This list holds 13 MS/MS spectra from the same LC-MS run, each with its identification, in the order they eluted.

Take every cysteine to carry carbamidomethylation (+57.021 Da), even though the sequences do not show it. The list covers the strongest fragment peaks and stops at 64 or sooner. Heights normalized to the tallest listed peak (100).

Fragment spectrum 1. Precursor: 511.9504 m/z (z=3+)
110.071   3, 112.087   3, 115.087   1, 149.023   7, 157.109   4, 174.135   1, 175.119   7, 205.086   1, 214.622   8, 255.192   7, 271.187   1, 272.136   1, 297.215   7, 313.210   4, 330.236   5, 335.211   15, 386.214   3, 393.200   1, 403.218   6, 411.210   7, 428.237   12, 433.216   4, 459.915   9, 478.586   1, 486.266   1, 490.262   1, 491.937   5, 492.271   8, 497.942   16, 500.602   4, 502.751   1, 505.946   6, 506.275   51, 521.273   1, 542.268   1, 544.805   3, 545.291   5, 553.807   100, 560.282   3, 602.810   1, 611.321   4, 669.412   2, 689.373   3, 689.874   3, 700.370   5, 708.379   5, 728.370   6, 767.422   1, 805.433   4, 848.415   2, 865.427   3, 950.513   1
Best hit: RRDPGPADRPLAGR
Confidence: highly likely
PTMs: none; Mass error: +0.6 ppm; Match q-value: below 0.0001; From protein: Ornithine carbamoyltransferase (argF, Q0RFB0)
Marked peaks:
112.087: Imm-R-NH3
157.109: b2++
175.119: y1+
214.622: b3++
272.136: internal-RD
313.210: b2+
335.211: y6++
411.210: b3-NH3+
428.237: b3+
433.216: b8++
459.915: y13+++
502.751: b9-NH3++
505.946: precursor-H2O+++
506.275: precursor-NH3+++
544.805: y11-H2O++
545.291: y11-NH3++
553.807: y11++
602.810: y12-NH3++
611.321: y12++
669.412: y6+
689.373: y13++
689.874: y13++ iso1
767.422: y7-NH3+
865.427: b8+

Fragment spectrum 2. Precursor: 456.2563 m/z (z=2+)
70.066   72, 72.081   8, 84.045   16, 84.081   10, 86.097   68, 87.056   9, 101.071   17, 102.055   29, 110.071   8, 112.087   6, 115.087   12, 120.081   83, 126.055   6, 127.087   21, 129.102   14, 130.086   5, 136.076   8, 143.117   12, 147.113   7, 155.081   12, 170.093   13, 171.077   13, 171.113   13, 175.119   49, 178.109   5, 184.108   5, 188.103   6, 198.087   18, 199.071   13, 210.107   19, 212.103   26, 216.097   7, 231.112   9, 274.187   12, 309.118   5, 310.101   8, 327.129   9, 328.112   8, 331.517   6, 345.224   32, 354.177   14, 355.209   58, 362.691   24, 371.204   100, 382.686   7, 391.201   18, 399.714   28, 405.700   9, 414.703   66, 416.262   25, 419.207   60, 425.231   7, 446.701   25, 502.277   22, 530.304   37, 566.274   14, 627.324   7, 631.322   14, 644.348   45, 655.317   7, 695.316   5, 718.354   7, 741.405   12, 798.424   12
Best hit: LGPNNAAVR
Confidence: almost certain
PTMs: none; Mass error: -0.5 ppm; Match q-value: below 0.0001; From protein: RDD domain-containing protein (FRAAL0013, Q0RUQ1)
Marked peaks:
70.066: Imm-P
72.081: Imm-V
86.097: Imm-L/I
87.056: Imm-N
112.087: Imm-R-NH3
127.087: internal-GP-CO
143.117: a2+
155.081: internal-GP
171.113: b2+
175.119: y1+
184.108: internal-PN-CO
212.103: internal-PN
274.187: y2+
345.224: y3+
362.691: y7-NH3++
371.204: y7++
391.201: y8-NH3++
399.714: y8++
416.262: y4+
530.304: y5+
627.324: y6-NH3+
644.348: y6+
741.405: y7+
798.424: y8+

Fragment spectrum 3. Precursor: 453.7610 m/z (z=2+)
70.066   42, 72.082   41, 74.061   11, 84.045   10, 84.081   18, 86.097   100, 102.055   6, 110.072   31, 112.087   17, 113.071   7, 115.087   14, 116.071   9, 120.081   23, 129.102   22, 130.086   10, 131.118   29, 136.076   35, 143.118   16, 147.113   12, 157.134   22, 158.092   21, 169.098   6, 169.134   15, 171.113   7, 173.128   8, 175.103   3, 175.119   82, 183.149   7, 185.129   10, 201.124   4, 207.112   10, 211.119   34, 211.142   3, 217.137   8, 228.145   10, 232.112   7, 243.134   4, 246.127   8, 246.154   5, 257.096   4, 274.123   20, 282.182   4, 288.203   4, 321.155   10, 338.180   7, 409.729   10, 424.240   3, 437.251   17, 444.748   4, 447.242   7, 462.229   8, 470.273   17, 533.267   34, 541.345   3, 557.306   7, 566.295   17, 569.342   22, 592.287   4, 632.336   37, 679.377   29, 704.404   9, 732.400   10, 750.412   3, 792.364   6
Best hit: ARLEVYR
Confidence: almost certain
PTMs: none; Mass error: -0.9 ppm; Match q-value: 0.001; From protein: Uncharacterized protein (FRAAL6510, Q0RBQ1)
Marked peaks:
72.082: Imm-V
84.045: Imm-E-H2O
86.097: Imm-L/I
102.055: Imm-E
112.087: Imm-R-NH3
136.076: Imm-Y
158.092: y1-NH3+
175.119: y1+
211.119: b2-NH3+
228.145: b2+
243.134: internal-LE
321.155: y2-NH3+
338.180: y2+
409.729: y6-NH3++
437.251: y3+
470.273: b4+
541.345: a5+
566.295: y4+
569.342: b5+
679.377: y5+
732.400: b6+

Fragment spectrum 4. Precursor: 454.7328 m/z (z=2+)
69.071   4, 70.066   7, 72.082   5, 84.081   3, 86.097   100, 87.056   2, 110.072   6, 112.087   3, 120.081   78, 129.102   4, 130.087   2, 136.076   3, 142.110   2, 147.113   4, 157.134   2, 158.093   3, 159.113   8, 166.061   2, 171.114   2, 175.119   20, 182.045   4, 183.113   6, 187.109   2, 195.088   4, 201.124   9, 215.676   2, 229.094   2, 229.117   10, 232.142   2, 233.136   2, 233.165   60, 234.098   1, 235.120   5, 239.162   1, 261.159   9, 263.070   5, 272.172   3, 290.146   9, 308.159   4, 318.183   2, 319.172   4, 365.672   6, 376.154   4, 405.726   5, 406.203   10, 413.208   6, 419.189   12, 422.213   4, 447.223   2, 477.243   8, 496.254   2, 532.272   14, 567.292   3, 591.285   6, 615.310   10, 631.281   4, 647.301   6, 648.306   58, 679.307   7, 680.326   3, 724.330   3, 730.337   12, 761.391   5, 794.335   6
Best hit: FLGNASSGR
Confidence: almost certain
PTMs: none; Mass error: -0.1 ppm; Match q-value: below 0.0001; From protein: Coenzyme A biosynthesis bifunctional protein CoaBC (coaBC, Q0RF86)
Marked peaks:
86.097: Imm-L/I
87.056: Imm-N
112.087: Imm-R-NH3
120.081: Imm-F
158.093: y1-NH3+
171.114: internal-LG
175.119: y1+
232.142: y2+
233.165: a2+
261.159: b2+
318.183: b3+
319.172: y3+
406.203: y4+
477.243: y5+
591.285: y6+
631.281: y7-NH3+
648.306: y7+
761.391: y8+
Likely also present: IDM[Oxidation]IEDR (2+), giving b2+ 229.117, y2+ 290.146, b3+ 376.154, y3+ 419.189, y4+ 532.272, y5+ 679.307, y6+ 794.335

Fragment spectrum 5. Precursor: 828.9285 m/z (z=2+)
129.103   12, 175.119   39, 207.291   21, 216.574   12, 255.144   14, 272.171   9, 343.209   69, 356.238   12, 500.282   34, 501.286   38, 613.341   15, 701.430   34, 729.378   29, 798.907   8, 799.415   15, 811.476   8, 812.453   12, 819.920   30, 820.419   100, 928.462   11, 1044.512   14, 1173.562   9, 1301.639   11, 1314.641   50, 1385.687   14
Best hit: AKRQEWESGLEAPR
Confidence: almost certain
PTMs: none; Mass error: +2.7 ppm; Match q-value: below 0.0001; From protein: Translation initiation factor IF-2 (infB, Q0RDS4)
Marked peaks:
175.119: y1+
255.144: y2-NH3+
272.171: y2+
343.209: y3+
356.238: b3+
613.341: b5+
729.378: y7+
799.415: b6+
819.920: precursor-H2O++
820.419: precursor-NH3++
928.462: b7+
1044.512: y9+
1173.562: y10+
1314.641: b11+
1385.687: b12+

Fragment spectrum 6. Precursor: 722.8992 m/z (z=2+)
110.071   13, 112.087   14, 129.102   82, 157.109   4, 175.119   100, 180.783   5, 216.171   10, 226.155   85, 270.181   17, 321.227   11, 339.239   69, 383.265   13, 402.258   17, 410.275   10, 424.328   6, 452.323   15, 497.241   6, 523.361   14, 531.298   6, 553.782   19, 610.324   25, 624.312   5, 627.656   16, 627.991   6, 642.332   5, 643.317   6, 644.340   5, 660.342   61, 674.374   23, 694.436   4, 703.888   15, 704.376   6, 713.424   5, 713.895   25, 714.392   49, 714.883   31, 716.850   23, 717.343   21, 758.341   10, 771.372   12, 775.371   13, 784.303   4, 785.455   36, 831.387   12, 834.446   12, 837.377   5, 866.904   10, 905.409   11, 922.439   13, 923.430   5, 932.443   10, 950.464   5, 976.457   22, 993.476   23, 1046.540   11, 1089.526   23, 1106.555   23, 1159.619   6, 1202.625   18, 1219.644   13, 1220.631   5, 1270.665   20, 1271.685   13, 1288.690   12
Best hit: PKIIAFDEEARR
Confidence: almost certain
PTMs: none; Mass error: +0.3 ppm; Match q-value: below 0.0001; From protein: Chaperonin GroEL 4 (groEL4, Q0RB64)
Marked peaks:
112.087: Imm-R-NH3
157.109: y1-H2O+
175.119: y1+
226.155: b2+
321.227: b3-H2O+
339.239: b3+
402.258: y3+
424.328: a4+
452.323: b4+
497.241: y8++
523.361: b5+
531.298: y4+
553.782: y9++
610.324: y10++
642.332: y5-H2O+
643.317: y5-NH3+
660.342: y5+
674.374: y11++
713.895: precursor-H2O++
714.392: precursor-NH3++
758.341: y6-NH3+
775.371: y6+
785.455: b7+
905.409: y7-NH3+
922.439: y7+
993.476: y8+
1089.526: y9-NH3+
1106.555: y9+
1202.625: y10-NH3+
1219.644: y10+

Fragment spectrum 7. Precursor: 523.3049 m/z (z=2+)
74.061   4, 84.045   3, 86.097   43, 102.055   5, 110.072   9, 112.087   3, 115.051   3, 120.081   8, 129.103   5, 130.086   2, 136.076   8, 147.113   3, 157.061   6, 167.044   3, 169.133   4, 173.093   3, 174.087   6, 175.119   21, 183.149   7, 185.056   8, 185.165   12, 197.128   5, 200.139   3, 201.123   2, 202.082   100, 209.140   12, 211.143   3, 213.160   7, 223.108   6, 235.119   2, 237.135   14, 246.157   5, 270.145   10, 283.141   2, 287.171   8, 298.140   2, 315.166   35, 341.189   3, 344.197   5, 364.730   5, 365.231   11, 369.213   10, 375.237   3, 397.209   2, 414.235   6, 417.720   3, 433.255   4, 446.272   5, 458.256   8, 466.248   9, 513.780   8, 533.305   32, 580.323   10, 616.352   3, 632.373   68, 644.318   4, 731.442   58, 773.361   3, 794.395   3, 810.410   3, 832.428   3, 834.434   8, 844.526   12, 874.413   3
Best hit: SNIVVSATVR
Confidence: almost certain
PTMs: none; Mass error: +2.4 ppm; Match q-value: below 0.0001; From protein: Pseudouridine-5'-phosphate glycosidase (psuG, Q0RBB8)
Marked peaks:
74.061: Imm-T
86.097: Imm-L/I
112.087: Imm-R-NH3
173.093: internal-AT
174.087: a2+
175.119: y1+
185.056: b2-NH3+
185.165: internal-IV-CO
201.123: internal-TV
202.082: b2+
213.160: internal-IV
287.171: a3+
298.140: b3-NH3+
315.166: b3+
375.237: y3+
397.209: b4-NH3+
414.235: b4+
446.272: y4+
533.305: y5+
632.373: y6+
731.442: y7+
844.526: y8+
Likely also present: HVPVFITEGM[Oxidation]VGHK (3+), giving y1+ 147.113, b2+ 237.135, b4+ 433.255, b5+ 580.323, y6+ 644.318, y7+ 773.361, y8+ 874.413

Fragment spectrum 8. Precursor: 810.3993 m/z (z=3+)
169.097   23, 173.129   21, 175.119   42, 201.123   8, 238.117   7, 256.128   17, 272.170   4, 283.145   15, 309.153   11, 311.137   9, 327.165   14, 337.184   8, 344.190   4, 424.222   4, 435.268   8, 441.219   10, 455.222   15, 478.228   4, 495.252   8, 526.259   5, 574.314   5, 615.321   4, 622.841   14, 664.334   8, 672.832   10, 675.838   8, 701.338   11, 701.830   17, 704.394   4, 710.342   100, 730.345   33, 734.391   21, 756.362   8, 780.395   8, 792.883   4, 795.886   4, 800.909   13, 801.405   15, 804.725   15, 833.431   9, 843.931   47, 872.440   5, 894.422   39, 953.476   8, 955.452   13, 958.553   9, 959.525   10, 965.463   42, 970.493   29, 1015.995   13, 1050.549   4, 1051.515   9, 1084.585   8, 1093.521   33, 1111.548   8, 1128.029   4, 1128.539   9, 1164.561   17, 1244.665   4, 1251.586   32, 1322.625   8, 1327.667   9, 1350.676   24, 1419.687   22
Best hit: YFAPGRFPHRDDVIAYYGER
Confidence: highly likely
PTMs: none; Mass error: +2.0 ppm; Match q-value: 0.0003; From protein: Aminoglycoside phosphotransferase domain-containing protein (FRAAL2891, Q0RLR9)
Marked peaks:
175.119: y1+
283.145: a2+
311.137: b2+
615.321: b10++
672.832: b11++
730.345: b12++
795.886: y13++
804.725: precursor-NH3+++
953.476: b16++
970.493: y8+
1015.995: y17-NH3++
1051.515: y18-NH3++
1128.029: b19++
1128.539: b19++ iso1
Likely also present: SIPASAQACGNQFLR (2+), giving b2+ 201.123, y3+ 435.268, y6+ 734.391, y7+ 894.422, y8+ 965.463, y9+ 1093.521, y10+ 1164.561, y11+ 1251.586, y12+ 1322.625

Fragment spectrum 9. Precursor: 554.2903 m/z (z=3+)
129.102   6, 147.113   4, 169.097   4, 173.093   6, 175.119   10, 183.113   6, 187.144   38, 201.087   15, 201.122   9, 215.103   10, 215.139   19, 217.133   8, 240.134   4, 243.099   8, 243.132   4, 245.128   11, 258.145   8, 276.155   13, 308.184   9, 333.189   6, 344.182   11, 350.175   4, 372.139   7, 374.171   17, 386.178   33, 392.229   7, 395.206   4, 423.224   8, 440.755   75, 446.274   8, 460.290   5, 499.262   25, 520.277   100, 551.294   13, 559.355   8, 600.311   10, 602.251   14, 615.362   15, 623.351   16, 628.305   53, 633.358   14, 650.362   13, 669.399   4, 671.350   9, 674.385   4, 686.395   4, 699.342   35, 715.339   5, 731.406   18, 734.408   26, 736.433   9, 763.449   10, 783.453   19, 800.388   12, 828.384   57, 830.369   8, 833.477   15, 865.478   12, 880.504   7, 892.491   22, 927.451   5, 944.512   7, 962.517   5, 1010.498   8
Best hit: RGGDIEAEVTIPFEK
Confidence: almost certain
PTMs: none; Mass error: +1.4 ppm; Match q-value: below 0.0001; From protein: Chaperone protein DnaJ (dnaJ, Q0RBC2)
Marked peaks:
129.102: y1-H2O+
147.113: y1+
173.093: internal-EA-CO
183.113: internal-VT-H2O
201.087: internal-EA
201.122: internal-VT
217.133: internal-PF-CO
243.132: internal-IE
245.128: internal-PF
258.145: y2-H2O+
276.155: y2+
350.175: b7++
374.171: internal-PFE
386.178: b4+
423.224: y3+
499.262: b5+
520.277: y4+
600.311: a6+
628.305: b6+
633.358: y5+
671.350: a7+
699.342: b7+
734.408: y6+
800.388: a8+
828.384: b8+
833.477: y7+
927.451: b9+
944.512: y8-H2O+
962.517: y8+
1010.498: b10-H2O+
Likely also present: TLEIVGVGYR (2+), giving y1+ 175.119, b2+ 215.139, b3+ 344.182, y3+ 395.206, y5+ 551.294, y6+ 650.362, y7+ 763.449, y8+ 892.491

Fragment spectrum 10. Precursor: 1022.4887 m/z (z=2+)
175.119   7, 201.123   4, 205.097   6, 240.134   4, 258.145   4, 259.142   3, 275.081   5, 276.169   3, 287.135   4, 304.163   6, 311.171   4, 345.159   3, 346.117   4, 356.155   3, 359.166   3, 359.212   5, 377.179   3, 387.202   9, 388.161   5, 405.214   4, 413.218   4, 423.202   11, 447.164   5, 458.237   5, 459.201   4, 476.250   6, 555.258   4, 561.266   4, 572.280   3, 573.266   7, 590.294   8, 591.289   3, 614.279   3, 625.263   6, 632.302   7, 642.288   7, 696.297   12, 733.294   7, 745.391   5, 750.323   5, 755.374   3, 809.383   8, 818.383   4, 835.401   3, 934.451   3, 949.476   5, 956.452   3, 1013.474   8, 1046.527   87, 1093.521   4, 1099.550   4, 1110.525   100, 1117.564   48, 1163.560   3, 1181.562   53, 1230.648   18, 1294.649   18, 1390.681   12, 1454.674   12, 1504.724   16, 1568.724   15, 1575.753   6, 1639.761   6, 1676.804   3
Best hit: FGVTANCIAPGFIASDM[Oxidation]TR
Confidence: almost certain
PTMs: oxidation on M17; Mass error: +3.7 ppm; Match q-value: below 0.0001; From protein: Short chain dehydrogenase (FRAAL3460, Q0RK55)
Marked peaks:
175.119: y1+
201.123: internal-VT
205.097: b2+
240.134: internal-GVT-H2O
258.145: internal-GVT
259.142: y2-NH3+
275.081: internal-NC
276.169: y2+
287.135: internal-TAN
304.163: b3+
345.159: internal-CIA
346.117: internal-ANC
387.202: b4-H2O+
405.214: b4+
423.202: y3+
447.164: internal-TANC
458.237: b5-H2O+
459.201: internal-ANCI
476.250: b5+
561.266: y5-CH4SO+
572.280: b6-H2O+
573.266: b6-NH3+
590.294: b6+
591.289: y11++
625.263: y5+
632.302: y6-CH4SO+
696.297: y6+
733.294: b7-NH3+
750.323: b7+
809.383: y7+
934.451: b9+
949.476: y9-CH4SO+
956.452: y8+
1013.474: y9+
1046.527: y10-CH4SO+
1110.525: y10+
1117.564: y11-CH4SO+
1163.560: y11-H2O+
1181.562: y11+
1230.648: y12-CH4SO+
1294.649: y12+
1390.681: y13-CH4SO+
1454.674: y13+
1504.724: y14-CH4SO+
1568.724: y14+
1575.753: y15-CH4SO+
1639.761: y15+
1676.804: y16-CH4SO+

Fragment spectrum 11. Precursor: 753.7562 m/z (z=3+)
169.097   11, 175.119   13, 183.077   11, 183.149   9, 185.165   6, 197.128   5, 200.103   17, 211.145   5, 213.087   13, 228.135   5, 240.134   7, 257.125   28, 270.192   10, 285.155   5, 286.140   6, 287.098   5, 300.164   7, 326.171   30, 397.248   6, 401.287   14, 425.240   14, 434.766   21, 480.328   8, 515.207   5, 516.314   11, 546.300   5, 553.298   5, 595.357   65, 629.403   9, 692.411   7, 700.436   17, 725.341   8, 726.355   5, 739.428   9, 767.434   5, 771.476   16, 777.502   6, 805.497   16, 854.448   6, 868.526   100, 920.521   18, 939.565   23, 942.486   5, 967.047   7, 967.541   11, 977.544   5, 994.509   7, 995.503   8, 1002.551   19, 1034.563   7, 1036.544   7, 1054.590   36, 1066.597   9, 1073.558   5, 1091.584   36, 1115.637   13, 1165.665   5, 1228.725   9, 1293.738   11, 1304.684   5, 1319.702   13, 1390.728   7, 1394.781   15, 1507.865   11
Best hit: RLPLDPIDGGGLDAPAALDLLR isolated at M+1
Confidence: highly likely
PTMs: none
Marked peaks:
169.097: internal-AP
175.119: y1+
183.149: internal-LP-CO
211.145: internal-LP
213.087: internal-DP
228.135: internal-GGL
240.134: internal-APA
270.192: b2+
285.155: internal-GGGL
286.140: internal-IDG
287.098: internal-DGGG
326.171: internal-PLD
401.287: y3+
434.766: y8++
480.328: b4+
516.314: y4+
546.300: b11++
595.357: b5+
629.403: y5+
692.411: b6+
700.436: y6+
771.476: y7+
777.502: a7+
805.497: b7+
868.526: y8+
920.521: b8+
939.565: y9+
977.544: b9+
1034.563: b10+
1054.590: y10+
1091.584: b11+
1319.702: b13+
1390.728: b14+

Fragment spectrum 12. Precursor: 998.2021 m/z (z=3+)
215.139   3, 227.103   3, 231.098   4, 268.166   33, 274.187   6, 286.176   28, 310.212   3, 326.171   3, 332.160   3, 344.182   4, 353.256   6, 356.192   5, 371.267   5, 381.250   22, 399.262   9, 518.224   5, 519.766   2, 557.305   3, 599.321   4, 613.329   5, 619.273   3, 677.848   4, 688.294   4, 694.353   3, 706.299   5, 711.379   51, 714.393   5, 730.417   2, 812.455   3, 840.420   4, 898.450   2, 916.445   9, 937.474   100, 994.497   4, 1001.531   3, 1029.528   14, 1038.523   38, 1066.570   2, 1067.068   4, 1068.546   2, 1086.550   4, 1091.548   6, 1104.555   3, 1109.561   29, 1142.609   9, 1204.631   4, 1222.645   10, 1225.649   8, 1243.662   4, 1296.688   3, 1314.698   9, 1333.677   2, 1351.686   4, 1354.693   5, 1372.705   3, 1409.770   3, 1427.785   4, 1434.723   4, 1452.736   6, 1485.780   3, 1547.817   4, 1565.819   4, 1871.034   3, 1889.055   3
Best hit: ALTIPAYGETSPLILTELATPEPGPGEVR
Confidence: almost certain
PTMs: none; Mass error: +1.3 ppm; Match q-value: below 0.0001; From protein: Oxidoreductase (FRAAL4891, Q0RG57)
Marked peaks:
215.139: internal-LT
227.103: internal-PE
231.098: internal-ET
268.166: b3-H2O+
274.187: y2+
286.176: b3+
326.171: internal-LTE-H2O
332.160: internal-PAY
344.182: internal-LTE
356.192: y7++
371.267: a4+
381.250: b4-H2O+
399.262: b4+
518.224: internal-PAYGE
519.766: y10++
557.305: y5+
619.273: internal-PAYGET
694.353: y7-NH3+
711.379: y7+
730.417: b7+
840.420: y8+
937.474: y9+
1038.523: y10+
1086.550: b11-H2O+
1091.548: y11-H2O+
1104.555: b11+
1109.561: y11+
1204.631: y12-H2O+
1222.645: y12+
1296.688: b13-H2O+
1314.698: b13+
1333.677: y13-H2O+
1351.686: y13+
1409.770: b14-H2O+
1427.785: b14+
1434.723: y14-H2O+
1452.736: y14+
1547.817: y15-H2O+
1565.819: y15+
1871.034: y18-H2O+
1889.055: y18+

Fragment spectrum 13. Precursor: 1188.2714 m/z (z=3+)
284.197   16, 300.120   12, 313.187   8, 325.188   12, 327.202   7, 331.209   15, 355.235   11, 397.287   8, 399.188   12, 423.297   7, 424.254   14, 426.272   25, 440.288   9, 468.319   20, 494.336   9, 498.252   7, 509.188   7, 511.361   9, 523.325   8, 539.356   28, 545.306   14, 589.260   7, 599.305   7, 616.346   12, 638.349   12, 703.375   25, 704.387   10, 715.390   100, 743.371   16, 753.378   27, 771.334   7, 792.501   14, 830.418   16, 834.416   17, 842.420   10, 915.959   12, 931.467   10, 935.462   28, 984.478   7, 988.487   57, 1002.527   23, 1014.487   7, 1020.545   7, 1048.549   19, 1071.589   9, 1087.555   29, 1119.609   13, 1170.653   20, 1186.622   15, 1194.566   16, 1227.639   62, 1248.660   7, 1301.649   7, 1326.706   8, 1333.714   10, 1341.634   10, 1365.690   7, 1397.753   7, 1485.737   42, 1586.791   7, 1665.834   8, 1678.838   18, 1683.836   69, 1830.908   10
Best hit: AVLLAAPGVAVVDDPSAGEFPTPSDVVGTDPTWVGR
Confidence: highly likely
PTMs: none; Mass error: -1.9 ppm; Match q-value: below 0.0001; From protein: Aspartate-semialdehyde dehydrogenase (asd, Q0RT25)
Marked peaks:
284.197: b3+
300.120: internal-DPS
325.188: internal-APGV
327.202: internal-GVAV
331.209: y3+
399.188: internal-PSDV
424.254: internal-PGVAV
468.319: b5+
511.361: a6+
523.325: internal-PGVAVV
539.356: b6+
589.260: internal-PSAGEF
715.390: y6+
743.371: y14++
792.501: b9+
830.418: y7+
842.420: y16++
915.959: y17++
931.467: y8+
988.487: y9+
1087.555: y10+
1186.622: y11+
1301.649: y12+
1341.634: y26-H2O++
1485.737: y14+
1586.791: y15+
1665.834: y16-H2O+
1683.836: y16+
1830.908: y17+

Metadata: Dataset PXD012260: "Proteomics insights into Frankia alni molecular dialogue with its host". The material is from Frankia alni ACN14a. The sample: strain: ACN14a. The proteins were cleaved with trypsin. The instrument used was Q Exactive.